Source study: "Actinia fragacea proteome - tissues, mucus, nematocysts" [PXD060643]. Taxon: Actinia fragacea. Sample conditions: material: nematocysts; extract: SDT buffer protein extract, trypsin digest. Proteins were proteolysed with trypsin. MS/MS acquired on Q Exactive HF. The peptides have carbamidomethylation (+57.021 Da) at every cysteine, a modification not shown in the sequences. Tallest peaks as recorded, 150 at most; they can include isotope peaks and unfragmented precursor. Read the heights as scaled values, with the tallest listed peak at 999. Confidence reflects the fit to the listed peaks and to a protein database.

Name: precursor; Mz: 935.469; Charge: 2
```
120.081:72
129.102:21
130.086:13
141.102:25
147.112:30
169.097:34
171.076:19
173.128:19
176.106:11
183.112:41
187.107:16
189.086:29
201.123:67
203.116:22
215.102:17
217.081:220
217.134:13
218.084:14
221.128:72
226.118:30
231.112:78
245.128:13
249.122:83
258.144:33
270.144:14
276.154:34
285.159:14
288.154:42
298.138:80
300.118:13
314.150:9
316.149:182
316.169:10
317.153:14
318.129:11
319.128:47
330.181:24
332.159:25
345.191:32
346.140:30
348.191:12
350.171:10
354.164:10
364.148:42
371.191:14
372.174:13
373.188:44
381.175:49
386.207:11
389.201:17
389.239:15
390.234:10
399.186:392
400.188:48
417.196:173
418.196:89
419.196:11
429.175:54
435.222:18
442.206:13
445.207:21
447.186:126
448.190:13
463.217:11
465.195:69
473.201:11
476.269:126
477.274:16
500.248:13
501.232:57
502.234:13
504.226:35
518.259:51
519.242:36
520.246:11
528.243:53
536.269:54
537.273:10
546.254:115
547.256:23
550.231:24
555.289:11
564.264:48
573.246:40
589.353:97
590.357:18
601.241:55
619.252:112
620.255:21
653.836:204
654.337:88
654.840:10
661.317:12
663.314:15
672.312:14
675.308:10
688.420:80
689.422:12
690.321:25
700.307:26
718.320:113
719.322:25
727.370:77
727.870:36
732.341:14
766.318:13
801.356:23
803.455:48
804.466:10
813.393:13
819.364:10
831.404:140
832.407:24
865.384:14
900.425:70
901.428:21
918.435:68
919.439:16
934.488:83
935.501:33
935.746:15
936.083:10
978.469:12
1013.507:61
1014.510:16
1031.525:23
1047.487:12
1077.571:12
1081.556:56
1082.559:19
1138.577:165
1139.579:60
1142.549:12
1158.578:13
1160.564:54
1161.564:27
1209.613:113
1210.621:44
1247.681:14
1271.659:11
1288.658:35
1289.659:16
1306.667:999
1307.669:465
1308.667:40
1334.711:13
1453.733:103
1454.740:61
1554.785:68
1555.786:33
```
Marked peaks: 120.081 is imm(F); 129.102 is y1-H2O; 130.086 is y1-NH3; 141.102 is internal-PA-CO; 147.112 is y1; 169.097 is internal-PA; 173.128 is internal-VT-CO; 183.112 is internal-VT-H2O; 187.107 is internal-DV-CO; 189.086 is a2; 201.123 is internal-VT; 215.102 is internal-DV; 217.081 is b2; 217.134 is internal-FP-CO; 218.084 is b2 13C; 221.128 is internal-TF-CO; 226.118 is internal-PAG; 231.112 is internal-TF-H2O; 245.128 is internal-FP; 249.122 is internal-TF; 258.144 is y2-H2O; 276.154 is y2; 288.154 is a3; 298.138 is b3-H2O; 316.149 is b3; 317.153 is b3 13C; 330.181 is internal-VTF-H2O; 346.140 is internal-MDV; 348.191 is internal-VTF; 373.188 is internal-FPAG; 389.201 is a4; 389.239 is y3; 399.186 is b4-H2O; 400.188 is b4-H2O 13C; 417.196 is b4; 418.196 is b4 13C; 419.196 is b4 13C2; 463.217 is internal-DVTF; 476.269 is y4; 477.274 is y4 13C; 504.226 is internal-PAGFM; 536.269 is a5; 537.273 is a5 13C; 546.254 is b5-H2O; 547.256 is b5-H2O 13C; 564.264 is b5; 589.353 is y5; 590.357 is y5 13C; 619.252 is internal-PAGFMD; 620.255 is internal-PAGFMD 13C; 653.836 is y12++; 654.337 is y12++ 13C; 654.840 is y12++ 13C2; 661.317 is b6; 688.420 is y6; 689.422 is y6 13C; 727.370 is y13++; 727.870 is y13++ 13C; 803.455 is y7; 804.466 is y7 13C; 918.435 is b9-H2O; 919.439 is b9-H2O 13C; 1081.556 is y9; 1082.559 is y9 13C; 1138.577 is y10; 1139.579 is y10 13C; 1209.613 is y11; 1210.621 is y11 13C; 1288.658 is y12-H2O; 1289.659 is y12-H2O 13C; 1306.667 is y12; 1307.669 is y12 13C; 1308.667 is y12 13C2; 1453.733 is y13; 1454.740 is y13 13C; 1554.785 is y14; 1555.786 is y14 13C
Leading candidate: TDVTFPAGFMDVISIEK - 99%
Modified residues: none; Elemental formula: C85H132N18O27S; Monoisotopic mass: 1868.9230 Da; Bond coverage: 14 of 16